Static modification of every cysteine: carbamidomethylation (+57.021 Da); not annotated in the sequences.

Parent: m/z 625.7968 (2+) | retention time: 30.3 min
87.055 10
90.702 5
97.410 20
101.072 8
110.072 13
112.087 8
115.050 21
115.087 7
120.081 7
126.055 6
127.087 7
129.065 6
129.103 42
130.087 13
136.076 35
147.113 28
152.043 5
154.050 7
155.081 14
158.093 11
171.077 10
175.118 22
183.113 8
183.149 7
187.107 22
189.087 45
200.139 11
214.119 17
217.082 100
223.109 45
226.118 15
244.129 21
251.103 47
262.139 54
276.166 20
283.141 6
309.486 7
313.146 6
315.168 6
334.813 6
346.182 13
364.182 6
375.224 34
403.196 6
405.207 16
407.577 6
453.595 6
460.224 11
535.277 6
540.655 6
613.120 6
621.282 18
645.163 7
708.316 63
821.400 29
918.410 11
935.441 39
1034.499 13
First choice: SEVNLSTDETR
Assignment confidence: near certain, 99%
Mods: none
Cleavages seen: 8 of 10
Measured neutral mass: 1249.579 Da
Annotation:
b2: 217.08
y6: 708.32
a2: 189.09
y8: 935.44
y7: 821.40
y1: 175.12
y2: 276.17
y5: 621.28
y3: 405.21
y9: 1034.50
y1-NH3: 158.09
y8-NH3: 918.41
imm N: 87.06
imm R-NH3: 112.09
NLS internal: 315.17

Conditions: Digestion of the proteins employed trypsin. Peptides were fragmented with HCD and the spectra were recorded on Q Exactive.